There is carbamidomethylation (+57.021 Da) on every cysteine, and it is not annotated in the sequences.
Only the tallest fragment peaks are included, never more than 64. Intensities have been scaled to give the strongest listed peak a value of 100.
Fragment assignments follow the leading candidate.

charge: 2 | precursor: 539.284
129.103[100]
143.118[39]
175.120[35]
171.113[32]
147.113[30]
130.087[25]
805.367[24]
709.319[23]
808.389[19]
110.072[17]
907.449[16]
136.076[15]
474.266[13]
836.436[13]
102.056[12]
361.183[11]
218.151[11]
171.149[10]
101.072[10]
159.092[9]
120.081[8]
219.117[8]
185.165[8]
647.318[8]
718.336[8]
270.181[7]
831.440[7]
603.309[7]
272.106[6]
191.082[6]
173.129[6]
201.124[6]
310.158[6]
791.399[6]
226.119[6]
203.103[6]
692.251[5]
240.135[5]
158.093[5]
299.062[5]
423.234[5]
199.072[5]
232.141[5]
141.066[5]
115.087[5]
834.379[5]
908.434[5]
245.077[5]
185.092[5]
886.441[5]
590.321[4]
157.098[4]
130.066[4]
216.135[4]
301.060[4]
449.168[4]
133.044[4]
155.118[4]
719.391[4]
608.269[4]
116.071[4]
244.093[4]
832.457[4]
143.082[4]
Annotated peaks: 147.113 y1, 218.151 y2, 608.269 y5, 709.319 y6, 808.389 y7, 907.449 y8, 171.113 b2, 270.181 b3, 129.103 y1-H2O, 130.087 y1-NH3, 201.124 y2-NH3, 143.118 a2, 102.056 imm. E, 133.044 imm. C(cam)
Proposed sequence: AVVVTCETAK (99%)
Modified residues: only the fixed ones; Matched intensity: 47%; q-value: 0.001; Species: Trypanosoma brucei; Precursor neutral mass: 1076.553 Da; Specificity: one end was not made by the enzyme

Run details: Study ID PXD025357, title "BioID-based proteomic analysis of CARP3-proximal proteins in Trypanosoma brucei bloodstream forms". The sample originates from Trypanosoma brucei. The proteins underwent trypsin digestion. MS used: Q Exactive. Peaks come from MaxQuant's processed lists, in which most multiply charged fragments are given as 1+.